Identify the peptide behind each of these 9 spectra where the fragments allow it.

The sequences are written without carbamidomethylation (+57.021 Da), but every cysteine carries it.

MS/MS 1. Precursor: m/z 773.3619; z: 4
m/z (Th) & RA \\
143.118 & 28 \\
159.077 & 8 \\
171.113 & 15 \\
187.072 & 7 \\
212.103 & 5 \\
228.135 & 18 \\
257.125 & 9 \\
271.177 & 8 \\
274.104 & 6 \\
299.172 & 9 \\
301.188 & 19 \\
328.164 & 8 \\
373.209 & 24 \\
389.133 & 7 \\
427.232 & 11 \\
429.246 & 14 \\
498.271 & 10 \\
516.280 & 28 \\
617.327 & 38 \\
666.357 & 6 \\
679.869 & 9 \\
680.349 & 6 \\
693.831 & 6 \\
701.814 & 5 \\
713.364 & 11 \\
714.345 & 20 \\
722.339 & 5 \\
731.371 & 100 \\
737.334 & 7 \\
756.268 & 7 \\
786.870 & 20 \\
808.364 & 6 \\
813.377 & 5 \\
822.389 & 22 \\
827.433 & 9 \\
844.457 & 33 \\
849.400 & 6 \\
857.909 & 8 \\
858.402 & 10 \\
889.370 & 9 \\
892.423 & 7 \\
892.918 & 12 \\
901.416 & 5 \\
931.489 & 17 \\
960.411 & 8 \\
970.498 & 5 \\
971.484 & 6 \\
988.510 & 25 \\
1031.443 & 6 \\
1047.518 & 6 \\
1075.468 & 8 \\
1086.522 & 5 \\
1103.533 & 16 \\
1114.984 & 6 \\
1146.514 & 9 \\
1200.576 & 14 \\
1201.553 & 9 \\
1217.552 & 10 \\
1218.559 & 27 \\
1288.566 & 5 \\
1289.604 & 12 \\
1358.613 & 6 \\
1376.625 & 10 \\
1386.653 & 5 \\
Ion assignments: 301.188 -> y3 +GPK; 429.246 -> y5 +GA; 516.280 -> y6 +S; 617.327 -> y7 +T; 731.371 -> y8 +N; 844.457 -> y9 +L; 931.489 -> y10 +S; 988.510 -> y11 +G; 1103.533 -> y12 +D; 1218.559 -> y13 +D; 1289.604 -> y14 +A; 1376.625 -> y15 +S; 171.113 -> b2 +AV; 228.135 -> b3 +G; 299.172 -> b4 +A; 427.232 -> b5 +Q; 498.271 -> b6 +A; 1386.653 -> b15; 693.831 -> b15 2+; 722.339 -> b16 2+ +G; 786.870 -> b17 2+ +E; 822.389 -> b18 2+ +A; 857.909 -> b19 2+ +A; 901.416 -> b20 2+ +S; 713.364 -> y8-H2O; 714.345 -> y8-NH3; 827.433 -> y9-NH3; 970.498 -> y11-H2O; 971.484 -> y11-NH3; 1086.522 -> y12-NH3; 1201.553 -> y13-NH3; 1358.613 -> y15-H2O; 1288.566 -> y28-NH3 2+; 666.357 -> b8-H2O; 813.377 -> b18-H2O 2+; 849.400 -> b19-NH3 2+; 892.423 -> b20-H2O 2+; 892.918 -> b20-NH3 2+; 1114.984 -> b25-H2O 2+; 143.118 -> a2; 271.177 -> a4; 159.077 -> internal AS; 187.072 -> internal EG; 257.125 -> internal GAQ; 274.104 -> internal SEG; 328.164 -> internal GAQA; 389.133 -> internal SADD
Peptide call: AVGAQASVGSRSEGEGEAASADDGSLNTSGAGPK, probability 99%
Explained intensity: 82% | Residues the ladder does not order: A1-V2, S7-E15, G30-A31, G32-K34

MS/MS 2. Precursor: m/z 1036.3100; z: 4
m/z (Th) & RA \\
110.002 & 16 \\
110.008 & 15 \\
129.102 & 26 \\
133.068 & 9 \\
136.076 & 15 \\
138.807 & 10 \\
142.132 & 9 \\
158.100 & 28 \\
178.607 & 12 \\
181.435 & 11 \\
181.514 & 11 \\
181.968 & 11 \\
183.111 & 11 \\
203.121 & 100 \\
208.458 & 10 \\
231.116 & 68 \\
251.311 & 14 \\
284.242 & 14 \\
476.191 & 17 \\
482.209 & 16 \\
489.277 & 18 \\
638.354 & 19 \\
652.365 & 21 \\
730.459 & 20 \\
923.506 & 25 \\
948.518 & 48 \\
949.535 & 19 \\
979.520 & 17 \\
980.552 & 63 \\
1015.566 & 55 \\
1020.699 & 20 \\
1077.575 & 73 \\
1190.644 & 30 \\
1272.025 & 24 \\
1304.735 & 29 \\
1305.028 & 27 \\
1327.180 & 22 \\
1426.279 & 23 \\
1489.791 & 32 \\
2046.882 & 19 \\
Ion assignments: 489.277 -> y4; 730.459 -> y6 +LK; 948.518 -> y8 +SM; 1077.575 -> y9 +E; 1190.644 -> y10 +I; 652.365 -> y11 2+ +L; 1489.791 -> y13 +AD; 923.506 -> y17 2+; 1015.566 -> y19 2+ +AI; 231.116 -> b2 +MV; 203.121 -> a2; 136.076 -> Y immonium
Peptide call: MVVESAYEVIKLKGYTNWAIGLSVADLIESMLKNLSR at M+1, probability 90%
Explained intensity: 49% | Residues the ladder does not order: M1-V2, V3-W18, A19-I20, G21-V24, A25-D26, S30-M31, L32-K33, N34-R37

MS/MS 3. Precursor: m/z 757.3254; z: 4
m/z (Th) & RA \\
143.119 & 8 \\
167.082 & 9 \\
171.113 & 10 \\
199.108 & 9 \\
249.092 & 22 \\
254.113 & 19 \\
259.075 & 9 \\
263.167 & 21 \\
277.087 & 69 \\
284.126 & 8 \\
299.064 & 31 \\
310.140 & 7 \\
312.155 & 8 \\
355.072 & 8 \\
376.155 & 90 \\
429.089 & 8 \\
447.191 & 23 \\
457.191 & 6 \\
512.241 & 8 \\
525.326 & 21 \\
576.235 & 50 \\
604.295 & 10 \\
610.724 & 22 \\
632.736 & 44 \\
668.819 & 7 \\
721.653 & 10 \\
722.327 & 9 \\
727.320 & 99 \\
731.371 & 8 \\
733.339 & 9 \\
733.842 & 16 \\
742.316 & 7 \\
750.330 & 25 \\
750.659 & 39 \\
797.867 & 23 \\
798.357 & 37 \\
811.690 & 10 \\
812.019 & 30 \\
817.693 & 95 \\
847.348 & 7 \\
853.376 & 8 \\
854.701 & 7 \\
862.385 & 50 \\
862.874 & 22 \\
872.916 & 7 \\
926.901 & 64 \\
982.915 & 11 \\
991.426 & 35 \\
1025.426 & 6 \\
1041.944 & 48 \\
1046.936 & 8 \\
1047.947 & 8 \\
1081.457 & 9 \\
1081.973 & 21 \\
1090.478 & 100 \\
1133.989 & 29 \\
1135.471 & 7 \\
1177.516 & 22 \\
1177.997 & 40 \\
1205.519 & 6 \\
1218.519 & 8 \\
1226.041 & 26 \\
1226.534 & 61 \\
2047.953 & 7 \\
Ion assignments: 525.326 -> y4; 263.167 -> y4 2+; 604.295 -> y10 2+; 668.819 -> y11 2+ +E; 733.339 -> y12 2+ +E; 797.867 -> y13 2+ +E; 862.385 -> y14 2+ +E; 926.901 -> y15 2+ +E; 991.426 -> y16 2+ +E; 1041.944 -> y17 2+ +T; 1090.478 -> y18 2+ +P; 727.320 -> y18 3+; 1133.989 -> y19 2+ +S; 1177.516 -> y20 2+ +S; 1226.041 -> y21 2+ +P; 817.693 -> y21 3+; 277.087 -> b2 +M[Oxidation]E; 376.155 -> b3 +V; 447.191 -> b4 +A; 576.235 -> b5 +E; 847.348 -> b8 +PSS; 853.376 -> y14-H2O 2+; 982.915 -> y16-NH3 2+; 1081.457 -> y18-H2O 2+; 1081.973 -> y18-NH3 2+; 259.075 -> b2-H2O; 312.155 -> b3-CH4SO; 742.316 -> b7-H2O; 249.092 -> a2; 143.119 -> internal VA-CO; 171.113 -> internal VA; 199.108 -> internal PT; 457.191 -> internal PTEE; 733.842 -> y12 2+ M+1; 1226.534 -> y21 2+ M+1
Peptide call: M[Oxidation]EVAEPSSPTEEEEEEEEHSAEPRPR, probability 99%
Explained intensity: 71% | Residues the ladder does not order: M1-E2, E17-E22, P23-R26

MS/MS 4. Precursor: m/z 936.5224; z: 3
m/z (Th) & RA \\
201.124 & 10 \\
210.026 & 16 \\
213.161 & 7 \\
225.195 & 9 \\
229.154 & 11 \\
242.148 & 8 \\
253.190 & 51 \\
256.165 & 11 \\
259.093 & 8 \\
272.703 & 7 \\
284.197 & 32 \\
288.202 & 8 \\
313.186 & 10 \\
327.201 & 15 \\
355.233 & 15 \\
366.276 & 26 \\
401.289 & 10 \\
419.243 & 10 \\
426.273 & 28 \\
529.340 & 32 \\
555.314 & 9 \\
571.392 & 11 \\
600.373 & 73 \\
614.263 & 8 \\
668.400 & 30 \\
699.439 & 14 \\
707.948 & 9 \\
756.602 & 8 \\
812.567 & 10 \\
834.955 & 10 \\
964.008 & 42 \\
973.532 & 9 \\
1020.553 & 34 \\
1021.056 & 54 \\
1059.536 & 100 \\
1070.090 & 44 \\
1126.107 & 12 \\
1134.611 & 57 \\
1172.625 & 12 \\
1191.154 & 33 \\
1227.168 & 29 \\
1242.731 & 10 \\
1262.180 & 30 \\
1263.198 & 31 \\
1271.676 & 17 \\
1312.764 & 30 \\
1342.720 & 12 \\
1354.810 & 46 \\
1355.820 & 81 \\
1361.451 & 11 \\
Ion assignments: 288.202 -> y2 +LR; 401.289 -> y3 +I; 571.392 -> y5 +GI; 812.567 -> y7 +KL; 1312.764 -> y12; 834.955 -> y15 2+ +ENL; 964.008 -> y17 2+ +EE; 1020.553 -> y18 2+ +L; 1070.090 -> y19 2+ +V; 1134.611 -> y20 2+ +E; 1191.154 -> y21 2+ +L; 1262.180 -> y23 2+ +AA; 284.197 -> b3 +VAI; 355.233 -> b4 +A; 426.273 -> b5 +A; 668.400 -> b7 +LE; 1126.107 -> y20-NH3 2+; 256.165 -> internal AIA; 327.201 -> internal AIAA; 1021.056 -> y18 2+ M+1
Peptide call: VAIAALEVLEEENLAENADKLGIILR at M+1, probability 90%
Explained intensity: 43% | Residues the ladder does not order: V1-I3, E12-L14, A15-D19, K20-L21, G22-I23, L25-R26

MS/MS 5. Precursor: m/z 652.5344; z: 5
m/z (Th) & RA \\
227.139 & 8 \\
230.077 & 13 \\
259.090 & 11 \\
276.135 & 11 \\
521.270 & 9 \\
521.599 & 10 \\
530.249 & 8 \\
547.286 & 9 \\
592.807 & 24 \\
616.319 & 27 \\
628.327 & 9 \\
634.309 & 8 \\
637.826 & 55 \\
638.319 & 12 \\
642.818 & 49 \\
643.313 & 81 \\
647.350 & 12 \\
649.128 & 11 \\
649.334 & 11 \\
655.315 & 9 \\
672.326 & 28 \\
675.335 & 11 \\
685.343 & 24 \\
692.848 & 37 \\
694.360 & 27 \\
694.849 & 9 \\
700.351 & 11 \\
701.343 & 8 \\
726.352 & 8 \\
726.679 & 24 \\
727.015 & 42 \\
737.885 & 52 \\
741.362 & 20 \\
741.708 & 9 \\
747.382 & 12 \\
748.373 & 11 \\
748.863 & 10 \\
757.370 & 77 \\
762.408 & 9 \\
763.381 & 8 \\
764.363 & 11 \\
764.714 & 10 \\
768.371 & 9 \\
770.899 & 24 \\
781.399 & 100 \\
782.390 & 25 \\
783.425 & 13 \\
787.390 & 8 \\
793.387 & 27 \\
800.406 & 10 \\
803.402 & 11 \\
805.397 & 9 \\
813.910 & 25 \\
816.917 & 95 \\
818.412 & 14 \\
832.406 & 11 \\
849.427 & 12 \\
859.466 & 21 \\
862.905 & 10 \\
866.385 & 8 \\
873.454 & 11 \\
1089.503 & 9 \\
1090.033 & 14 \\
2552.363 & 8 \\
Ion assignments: 547.286 -> y4; 675.335 -> y5 +Q; 859.466 -> y7 +AL; 637.826 -> y11 2+; 694.360 -> y12 2+ +L; 737.885 -> y13 2+ +S; 781.399 -> y14 2+ +S; 521.270 -> y14 3+; 816.917 -> y15 2+ +A; 873.454 -> y16 2+ +L; 685.343 -> b6; 592.807 -> b10 2+; 628.327 -> b11 2+ +A; 692.848 -> b12 2+ +E; 757.370 -> b13 2+ +E; 813.910 -> b14 2+ +L; 849.427 -> b15 2+ +A; 530.249 -> y4-NH3; 748.373 -> b13-H2O 2+; 748.863 -> b13-NH3 2+; 805.397 -> b14-NH3 2+; 649.128 -> p-NH3 5+; 259.090 -> internal EE; 521.599 -> y14 3+ M+1; 649.334 -> p-NH3 5+ M+1
Peptide call: KQADLEKEELAEELASSLSGRN[Deamidated]ALQDEKR, probability 90%
Explained intensity: 51% | Residues the ladder does not order: K1-E6, K7-L10, S19-N22, A23-L24, D26-R29

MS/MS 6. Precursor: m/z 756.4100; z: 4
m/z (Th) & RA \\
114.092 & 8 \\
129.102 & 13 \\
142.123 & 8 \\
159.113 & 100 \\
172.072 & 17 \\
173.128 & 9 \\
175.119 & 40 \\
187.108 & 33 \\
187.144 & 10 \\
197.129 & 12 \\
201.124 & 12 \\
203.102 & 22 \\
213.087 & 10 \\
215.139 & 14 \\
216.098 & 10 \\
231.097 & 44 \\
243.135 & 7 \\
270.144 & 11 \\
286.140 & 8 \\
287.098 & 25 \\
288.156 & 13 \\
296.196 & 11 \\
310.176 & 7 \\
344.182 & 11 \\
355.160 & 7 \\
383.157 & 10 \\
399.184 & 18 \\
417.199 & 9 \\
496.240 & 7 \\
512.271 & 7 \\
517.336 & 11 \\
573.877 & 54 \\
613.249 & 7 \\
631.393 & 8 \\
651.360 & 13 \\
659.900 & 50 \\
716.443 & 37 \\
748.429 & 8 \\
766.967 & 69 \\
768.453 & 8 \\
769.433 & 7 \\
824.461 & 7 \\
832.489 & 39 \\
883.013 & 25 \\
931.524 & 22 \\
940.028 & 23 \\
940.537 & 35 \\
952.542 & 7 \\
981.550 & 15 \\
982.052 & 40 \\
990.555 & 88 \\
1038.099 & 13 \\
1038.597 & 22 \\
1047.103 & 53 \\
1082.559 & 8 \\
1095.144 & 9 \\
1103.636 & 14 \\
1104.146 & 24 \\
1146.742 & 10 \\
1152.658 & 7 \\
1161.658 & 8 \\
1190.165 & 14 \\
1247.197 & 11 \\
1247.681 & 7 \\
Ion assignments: 175.119 -> y1 +R; 517.336 -> y8 2+; 1146.742 -> y9 +I; 573.877 -> y9 2+; 631.393 -> y10 2+ +D; 659.900 -> y11 2+ +G; 716.443 -> y12 2+ +L; 766.967 -> y13 2+ +T; 832.489 -> y14 2+ +M; 883.013 -> y15 2+ +T; 940.028 -> y16 2+ +N; 990.555 -> y17 2+ +T; 1047.103 -> y18 2+ +I; 1103.636 -> y19 2+ +I; 187.108 -> b2 +SV; 288.156 -> b3 +T; 417.199 -> b4 +E; 931.524 -> y16-NH3 2+; 981.550 -> y17-H2O 2+; 982.052 -> y17-NH3 2+; 1038.099 -> y18-H2O 2+; 1038.597 -> y18-NH3 2+; 1152.658 -> y20-NH3 2+; 270.144 -> b3-H2O; 399.184 -> b4-H2O; 512.271 -> b5-H2O; 159.113 -> a2; 173.128 -> internal VT-CO; 187.144 -> internal IT-CO; 197.129 -> internal IT-H2O; 201.124 -> internal VT; 203.102 -> internal TE-CO; 213.087 -> internal TE-H2O; 215.139 -> internal IT; 216.098 -> internal TN; 231.097 -> internal TE; 243.135 -> internal EL; 286.140 -> internal LN[Deamidated]G; 344.182 -> internal TEL; 940.537 -> y16 2+ M+1; 1104.146 -> y19 2+ M+1
Peptide call: SVTELN[Deamidated]GDIITNTMTLGDIVFKRISKR, probability 98%
Explained intensity: 82% | Residues the ladder does not order: S1-V2, L5-D8, V20-K26

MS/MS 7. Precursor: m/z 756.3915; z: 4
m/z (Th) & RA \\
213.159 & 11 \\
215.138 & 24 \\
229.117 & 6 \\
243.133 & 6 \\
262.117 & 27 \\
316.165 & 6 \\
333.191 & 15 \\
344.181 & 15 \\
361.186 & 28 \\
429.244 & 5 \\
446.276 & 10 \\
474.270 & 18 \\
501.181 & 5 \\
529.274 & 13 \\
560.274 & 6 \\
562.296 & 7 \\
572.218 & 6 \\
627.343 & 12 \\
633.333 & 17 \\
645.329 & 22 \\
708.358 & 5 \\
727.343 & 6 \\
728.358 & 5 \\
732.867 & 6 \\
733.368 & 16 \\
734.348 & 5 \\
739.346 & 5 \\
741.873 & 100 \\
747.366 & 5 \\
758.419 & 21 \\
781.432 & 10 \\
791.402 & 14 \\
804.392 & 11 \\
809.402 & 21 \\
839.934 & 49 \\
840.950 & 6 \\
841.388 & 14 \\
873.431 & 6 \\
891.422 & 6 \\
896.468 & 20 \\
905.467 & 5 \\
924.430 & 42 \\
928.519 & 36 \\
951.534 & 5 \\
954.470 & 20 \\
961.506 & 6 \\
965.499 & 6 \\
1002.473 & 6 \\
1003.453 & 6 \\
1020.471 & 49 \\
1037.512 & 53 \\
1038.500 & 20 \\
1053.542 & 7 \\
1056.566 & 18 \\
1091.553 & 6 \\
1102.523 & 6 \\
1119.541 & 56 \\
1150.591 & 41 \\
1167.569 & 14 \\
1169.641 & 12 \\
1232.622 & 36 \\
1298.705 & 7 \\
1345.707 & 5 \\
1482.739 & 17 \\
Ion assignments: 727.343 -> y8; 841.388 -> y9 +N; 954.470 -> y10 +I; 1053.542 -> y11 +V; 1167.569 -> y12 +N; 1482.739 -> y15 +PAF; 741.873 -> y15 2+; 791.402 -> y16 2+ +V; 839.934 -> y17 2+ +P; 896.468 -> y18 2+ +L; 732.867 -> y15-H2O 2+; 733.368 -> y15-NH3 2+; 316.165 -> internal PAF; 361.186 -> internal FNV; 474.270 -> internal FNVI; 529.274 -> internal PAFNV
Peptide call: HIADLAGN[Deamidated]PDLILPVPAFNVINGGSHAGNK, probability 65% or HIADLAGNPDLILPVPAFNVINGGSHAGNK at M+1, probability 25%

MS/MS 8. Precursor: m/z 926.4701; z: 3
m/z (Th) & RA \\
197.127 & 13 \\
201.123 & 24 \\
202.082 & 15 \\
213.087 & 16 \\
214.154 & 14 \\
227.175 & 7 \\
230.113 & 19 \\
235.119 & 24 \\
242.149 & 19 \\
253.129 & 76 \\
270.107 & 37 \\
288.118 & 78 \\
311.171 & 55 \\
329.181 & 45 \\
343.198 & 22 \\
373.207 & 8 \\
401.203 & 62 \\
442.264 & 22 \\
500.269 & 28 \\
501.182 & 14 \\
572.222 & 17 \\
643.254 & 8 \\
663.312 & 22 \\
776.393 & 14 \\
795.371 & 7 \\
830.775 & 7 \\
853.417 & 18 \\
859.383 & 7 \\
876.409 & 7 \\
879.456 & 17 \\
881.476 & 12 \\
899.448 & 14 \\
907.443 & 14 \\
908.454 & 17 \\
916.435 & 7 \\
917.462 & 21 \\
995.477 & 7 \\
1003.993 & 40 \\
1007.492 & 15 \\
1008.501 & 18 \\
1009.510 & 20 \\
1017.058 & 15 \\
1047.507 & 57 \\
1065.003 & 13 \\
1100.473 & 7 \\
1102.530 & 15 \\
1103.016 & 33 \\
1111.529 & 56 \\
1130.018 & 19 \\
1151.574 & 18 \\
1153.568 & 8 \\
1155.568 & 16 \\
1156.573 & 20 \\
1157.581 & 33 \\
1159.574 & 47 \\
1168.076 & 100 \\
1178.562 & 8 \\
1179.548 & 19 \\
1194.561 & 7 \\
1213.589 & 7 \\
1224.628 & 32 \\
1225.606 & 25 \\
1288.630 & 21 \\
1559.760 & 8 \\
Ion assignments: 663.312 -> y5; 776.393 -> y6 +I; 1178.562 -> y9 +ECL; 1003.993 -> y16 2+; 1047.507 -> y17 2+ +S; 1111.529 -> y18 2+ +Q; 1168.076 -> y19 2+ +L; 1224.628 -> y20 2+ +I; 1288.630 -> y21 2+ +Q; 201.123 -> b2 +VT; 329.181 -> b3 +Q; 442.264 -> b4 +I; 995.477 -> y16-NH3 2+; 1102.530 -> y18-H2O 2+; 1103.016 -> y18-NH3 2+; 1159.574 -> y19-NH3 2+; 311.171 -> b3-H2O; 214.154 -> internal QI-CO; 227.175 -> internal IL; 230.113 -> internal TQ; 242.149 -> internal QI; 343.198 -> internal TQI
Peptide call: VTQILQSPAFREDLECLIQEQMK at M+1, probability 90%
Explained intensity: 46% | Residues the ladder does not order: V1-T2, P8-L14, E15-L17, Q19-K23

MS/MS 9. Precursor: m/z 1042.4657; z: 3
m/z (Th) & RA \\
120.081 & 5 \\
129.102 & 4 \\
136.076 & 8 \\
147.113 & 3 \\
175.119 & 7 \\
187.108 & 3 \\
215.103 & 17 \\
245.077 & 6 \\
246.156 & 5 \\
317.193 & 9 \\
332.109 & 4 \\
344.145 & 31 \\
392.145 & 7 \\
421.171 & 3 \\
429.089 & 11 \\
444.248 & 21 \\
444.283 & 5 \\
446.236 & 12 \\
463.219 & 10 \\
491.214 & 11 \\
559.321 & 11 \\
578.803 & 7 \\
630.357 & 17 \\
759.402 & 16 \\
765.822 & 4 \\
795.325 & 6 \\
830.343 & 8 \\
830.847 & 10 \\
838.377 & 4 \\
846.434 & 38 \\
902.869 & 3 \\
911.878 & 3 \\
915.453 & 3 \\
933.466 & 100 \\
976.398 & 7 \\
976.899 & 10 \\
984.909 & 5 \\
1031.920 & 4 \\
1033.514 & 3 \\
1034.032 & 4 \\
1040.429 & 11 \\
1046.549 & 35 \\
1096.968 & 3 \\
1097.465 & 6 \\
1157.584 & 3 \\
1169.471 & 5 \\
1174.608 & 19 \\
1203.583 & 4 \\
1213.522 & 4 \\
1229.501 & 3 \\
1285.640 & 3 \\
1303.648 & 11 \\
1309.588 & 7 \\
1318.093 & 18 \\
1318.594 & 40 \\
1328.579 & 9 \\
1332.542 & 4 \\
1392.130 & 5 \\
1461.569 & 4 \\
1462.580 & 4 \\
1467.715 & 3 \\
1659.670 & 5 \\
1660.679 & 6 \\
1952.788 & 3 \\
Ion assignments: 175.119 -> y1 +R; 246.156 -> y2 +A; 317.193 -> y3 +A; 446.236 -> y4 +E; 559.321 -> y5 +L; 630.357 -> y6 +A; 759.402 -> y7 +E; 846.434 -> y8 +S; 933.466 -> y9 +S; 1046.549 -> y10 +L; 1174.608 -> y11 +Q; 1303.648 -> y12 +E; 1229.501 -> b10; 1328.579 -> b11 +V; 765.822 -> b13 2+ +SD; 1659.670 -> b14 +E; 830.343 -> b14 2+; 911.878 -> b15 2+ +Y; 976.398 -> b16 2+ +E; 1040.429 -> b17 2+ +Q; 1096.968 -> b18 2+ +L; 915.453 -> y9-H2O; 1157.584 -> y11-NH3; 578.803 -> y11-H2O 2+; 1285.640 -> y12-H2O; 902.869 -> b15-H2O 2+; 1031.920 -> b17-NH3 2+; 187.108 -> internal VS; 245.077 -> internal DE; 332.109 -> internal SDE; 392.145 -> internal DEF; 421.171 -> internal YEQ; 120.081 -> F immonium; 136.076 -> Y immonium; 830.847 -> b14 2+ M+1; 976.899 -> b16 2+ M+1; 1097.465 -> b18 2+ M+1; 1660.679 -> b14 M+1
Peptide call: [Carbamyl]-VDEFPLCGHMVSDEYEQLSSEALEAAR, probability 99%
Explained intensity: 65% | Residues the ladder does not order: V1-M10, S12-D13

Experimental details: The sample was sourced from Homo sapiens. Proteins were cut into peptides with trypsin. The fragmentation method was HCD.